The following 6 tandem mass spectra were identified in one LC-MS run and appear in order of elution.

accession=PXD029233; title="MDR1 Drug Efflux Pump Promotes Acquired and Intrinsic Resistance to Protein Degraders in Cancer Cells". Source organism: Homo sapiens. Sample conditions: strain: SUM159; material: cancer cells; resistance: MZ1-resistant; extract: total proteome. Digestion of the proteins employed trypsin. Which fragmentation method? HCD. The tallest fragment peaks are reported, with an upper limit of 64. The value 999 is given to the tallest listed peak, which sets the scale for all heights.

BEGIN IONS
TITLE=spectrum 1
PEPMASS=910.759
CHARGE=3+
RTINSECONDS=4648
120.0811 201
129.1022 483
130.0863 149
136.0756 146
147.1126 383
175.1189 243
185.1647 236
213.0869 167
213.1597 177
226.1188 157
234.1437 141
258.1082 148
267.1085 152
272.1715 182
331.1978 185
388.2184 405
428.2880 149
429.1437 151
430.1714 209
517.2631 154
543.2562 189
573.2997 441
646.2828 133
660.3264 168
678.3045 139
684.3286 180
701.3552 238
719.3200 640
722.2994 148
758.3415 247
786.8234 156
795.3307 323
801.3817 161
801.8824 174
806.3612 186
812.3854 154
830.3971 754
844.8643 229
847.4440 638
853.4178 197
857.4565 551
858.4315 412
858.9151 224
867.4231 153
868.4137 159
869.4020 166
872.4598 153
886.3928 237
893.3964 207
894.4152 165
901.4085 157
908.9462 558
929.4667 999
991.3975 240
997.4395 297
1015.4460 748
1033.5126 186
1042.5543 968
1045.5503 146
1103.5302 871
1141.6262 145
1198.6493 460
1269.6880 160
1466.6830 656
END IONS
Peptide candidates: {"EHYLSGAQEPDSM(ox)AGVIVEQGQGPSK": "99%"}
Theoretical neutral mass: 2729.2603 Da
Ion assignments: y1-H2O = 129.1022, y1-NH3 = 130.0863, Imm-Y = 136.0756, y1 = 147.1126, internal VI-CO = 185.1647, internal PD = 213.0869, internal VI = 213.1597, y2 = 234.1437, internal QE = 258.1082, b2 = 267.1085, y3 = 331.1978, y4 = 388.2184, b3 = 430.1714, b4 = 543.2562, y6 = 573.2997, y7-NH3 = 684.3286, y7 = 701.3552, b13-H2O²⁺ = 722.2994, b7 = 758.3415, b15-NH3²⁺ = 786.8234, b15²⁺ = 795.3307, y16-NH3²⁺ = 801.3817, y16-NH3²⁺ iso1 = 801.8824, y8-H2O = 812.3854, y8 = 830.3971, b16²⁺ = 844.8643, b8 = 886.3928, b17²⁺ = 901.4085, y9 = 929.4667, b9-H2O = 997.4395, b9 = 1015.4460, y10 = 1042.5543, y11 = 1141.6262, y12 = 1198.6493, y13 = 1269.6880

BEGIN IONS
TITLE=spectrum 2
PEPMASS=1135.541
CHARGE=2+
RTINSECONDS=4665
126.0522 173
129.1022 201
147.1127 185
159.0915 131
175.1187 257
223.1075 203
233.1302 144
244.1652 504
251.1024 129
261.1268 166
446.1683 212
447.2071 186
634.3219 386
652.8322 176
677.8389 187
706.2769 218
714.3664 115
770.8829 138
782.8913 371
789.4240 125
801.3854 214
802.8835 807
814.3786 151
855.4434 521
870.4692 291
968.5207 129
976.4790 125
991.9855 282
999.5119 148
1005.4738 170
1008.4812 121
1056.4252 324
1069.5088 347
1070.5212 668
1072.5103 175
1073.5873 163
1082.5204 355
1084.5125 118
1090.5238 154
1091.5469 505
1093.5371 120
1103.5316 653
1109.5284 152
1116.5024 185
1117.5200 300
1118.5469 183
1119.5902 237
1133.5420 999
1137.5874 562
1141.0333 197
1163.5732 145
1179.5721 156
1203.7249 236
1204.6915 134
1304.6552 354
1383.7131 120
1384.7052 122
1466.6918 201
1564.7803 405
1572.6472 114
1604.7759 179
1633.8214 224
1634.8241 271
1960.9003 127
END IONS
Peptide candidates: {"M(ox)LWGSDPYPHAEPQQATTPK": "90%"}
Theoretical neutral mass: 2269.0474 Da
Ion assignments: y1-H2O = 129.1022, y1 = 147.1127, Imm-W = 159.0915, a2 = 233.1302, y2 = 244.1652, b2 = 261.1268, internal WGSD = 446.1683, b3 = 447.2071, y12²⁺ = 652.8322, y14²⁺ = 782.8913, y8 = 870.4692, y9 = 999.5119, y18²⁺ = 1005.4738, precursor-CH4SO²⁺ = 1103.5316, y12 = 1304.6552, y14 = 1564.7803

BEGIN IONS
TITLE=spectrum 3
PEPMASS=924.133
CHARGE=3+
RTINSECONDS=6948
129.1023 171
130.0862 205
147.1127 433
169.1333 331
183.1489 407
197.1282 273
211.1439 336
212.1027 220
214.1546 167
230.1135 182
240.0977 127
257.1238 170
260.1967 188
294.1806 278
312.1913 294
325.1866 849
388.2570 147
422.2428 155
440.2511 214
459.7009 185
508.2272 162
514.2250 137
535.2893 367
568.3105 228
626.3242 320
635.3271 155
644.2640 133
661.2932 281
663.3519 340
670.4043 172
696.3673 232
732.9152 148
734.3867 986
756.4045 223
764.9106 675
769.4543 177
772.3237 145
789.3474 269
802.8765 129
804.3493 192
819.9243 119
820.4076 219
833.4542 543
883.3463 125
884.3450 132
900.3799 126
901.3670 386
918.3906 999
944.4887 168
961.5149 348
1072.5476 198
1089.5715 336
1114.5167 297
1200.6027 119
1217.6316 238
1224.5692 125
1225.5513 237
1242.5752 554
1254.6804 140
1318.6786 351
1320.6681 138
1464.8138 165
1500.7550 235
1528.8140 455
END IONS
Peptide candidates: {"NPSTNFQEPVQPLTQQQVAQM(ox)QLK": "98%"}
Theoretical neutral mass: 2769.3756 Da
Ion assignments: y1-H2O = 129.1023, y1-NH3 = 130.0862, y1 = 147.1127, internal PV-CO = 169.1333, internal PL-CO = 183.1489, internal PV = 197.1282, internal PL = 211.1439, b2 = 212.1027, internal TQ = 230.1135, internal QQ = 257.1238, y2 = 260.1967, internal PLT-H2O = 294.1806, internal PLT = 312.1913, internal PVQ = 325.1866, y3 = 388.2570, internal PVQP = 422.2428, internal QPLT = 440.2511, b5 = 514.2250, y4 = 535.2893, internal PLTQQ = 568.3105, b6-NH3 = 644.2640, b6 = 661.2932, y5 = 663.3519, internal PLTQQQ = 696.3673, y13-CH4SO²⁺ = 732.9152, y6 = 734.3867, y13-NH3²⁺ = 756.4045, y13²⁺ = 764.9106, y7-CH4SO = 769.4543, b7-NH3 = 772.3237, b7 = 789.3474, y7 = 833.4542, b8-H2O = 900.3799, b8-NH3 = 901.3670, b8 = 918.3906, y8-NH3 = 944.4887, y8 = 961.5149, y9-NH3 = 1072.5476, y9 = 1089.5715, b10 = 1114.5167, y10-NH3 = 1200.6027, y10 = 1217.6316, b11-H2O = 1224.5692, b11-NH3 = 1225.5513, b11 = 1242.5752, y11-CH4SO = 1254.6804, y11 = 1318.6786, y13-CH4SO = 1464.8138, y13 = 1528.8140

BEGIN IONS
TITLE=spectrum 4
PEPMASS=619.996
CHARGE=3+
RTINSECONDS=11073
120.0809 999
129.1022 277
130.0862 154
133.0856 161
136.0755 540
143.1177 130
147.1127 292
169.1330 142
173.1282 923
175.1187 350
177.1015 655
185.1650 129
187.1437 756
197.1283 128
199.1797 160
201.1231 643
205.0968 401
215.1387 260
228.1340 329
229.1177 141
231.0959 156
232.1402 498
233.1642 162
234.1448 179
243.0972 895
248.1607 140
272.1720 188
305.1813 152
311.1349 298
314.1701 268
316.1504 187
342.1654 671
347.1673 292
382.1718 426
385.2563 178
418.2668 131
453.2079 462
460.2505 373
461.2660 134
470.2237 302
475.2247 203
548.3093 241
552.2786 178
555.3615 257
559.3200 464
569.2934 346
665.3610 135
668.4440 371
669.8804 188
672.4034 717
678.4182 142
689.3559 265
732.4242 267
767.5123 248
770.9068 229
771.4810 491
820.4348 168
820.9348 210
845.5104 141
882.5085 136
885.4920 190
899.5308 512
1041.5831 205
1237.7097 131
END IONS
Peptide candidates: {"GFLSDTPVGVAHFILER": "90%"}
Theoretical neutral mass: 1856.9785 Da
Ion assignments: Imm-F = 120.0809, y1 = 175.1187, a2 = 177.1015, b2 = 205.0968, y12²⁺ = 669.8804, y14²⁺ = 770.9068, y7 = 885.4920, y9 = 1041.5831, y11 = 1237.7097

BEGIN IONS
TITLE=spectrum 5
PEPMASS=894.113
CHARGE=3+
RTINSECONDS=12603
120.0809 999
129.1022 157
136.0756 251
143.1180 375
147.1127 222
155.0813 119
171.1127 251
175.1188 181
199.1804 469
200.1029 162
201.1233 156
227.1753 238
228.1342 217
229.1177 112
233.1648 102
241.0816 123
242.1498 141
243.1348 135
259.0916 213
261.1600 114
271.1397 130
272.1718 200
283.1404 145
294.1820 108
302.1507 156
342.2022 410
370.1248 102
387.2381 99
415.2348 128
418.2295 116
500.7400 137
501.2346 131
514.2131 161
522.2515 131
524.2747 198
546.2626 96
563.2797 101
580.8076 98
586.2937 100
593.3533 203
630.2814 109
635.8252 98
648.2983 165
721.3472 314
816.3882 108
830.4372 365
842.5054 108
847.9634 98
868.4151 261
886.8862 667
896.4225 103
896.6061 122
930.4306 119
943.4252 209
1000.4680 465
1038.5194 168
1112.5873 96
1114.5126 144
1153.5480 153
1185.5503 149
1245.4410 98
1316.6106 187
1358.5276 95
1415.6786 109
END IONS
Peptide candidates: {"QAAFQSLGPFISTFANPSSSGQYFK": "90%"}
Theoretical neutral mass: 2679.2969 Da
Ion assignments: Imm-F = 120.0809, y1-H2O = 129.1022, Imm-Y = 136.0756, y1 = 147.1127, b2 = 200.1029, b3 = 271.1397, internal ANP = 283.1404, y2 = 294.1820, internal GPF = 302.1507, internal LGPF = 415.2348, y9²⁺ = 500.7400, b5 = 546.2626, y7 = 816.3882, y9 = 1000.4680, y10 = 1114.5126, y11 = 1185.5503

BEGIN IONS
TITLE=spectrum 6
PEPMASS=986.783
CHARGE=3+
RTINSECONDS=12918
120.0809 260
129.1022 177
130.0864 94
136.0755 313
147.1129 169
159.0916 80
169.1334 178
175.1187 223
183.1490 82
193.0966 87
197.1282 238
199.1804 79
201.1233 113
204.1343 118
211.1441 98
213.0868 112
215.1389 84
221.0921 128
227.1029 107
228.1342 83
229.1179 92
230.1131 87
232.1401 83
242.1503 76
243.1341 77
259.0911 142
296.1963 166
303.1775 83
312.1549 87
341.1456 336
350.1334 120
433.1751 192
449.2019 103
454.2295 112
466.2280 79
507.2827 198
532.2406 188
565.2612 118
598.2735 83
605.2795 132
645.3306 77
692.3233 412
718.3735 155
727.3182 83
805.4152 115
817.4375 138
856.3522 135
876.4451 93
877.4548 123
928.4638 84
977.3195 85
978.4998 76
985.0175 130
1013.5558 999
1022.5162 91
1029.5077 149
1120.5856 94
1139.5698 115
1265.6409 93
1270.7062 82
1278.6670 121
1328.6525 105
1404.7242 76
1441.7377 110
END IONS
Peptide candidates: {"NDADDESETPEELEEEIPVVIC(cam)AAAGR": "90%"}
Theoretical neutral mass: 2957.3084 Da
Ion assignments: y1 = 175.1187, y2 = 232.1401, internal PVV = 296.1963, y3 = 303.1775, y10²⁺ = 507.2827, internal PEELE = 598.2735, y6 = 605.2795, y7 = 718.3735, internal PEELEE = 727.3182, y15-NH3²⁺ = 805.4152, y8 = 817.4375, b9 = 977.3195, y10 = 1013.5558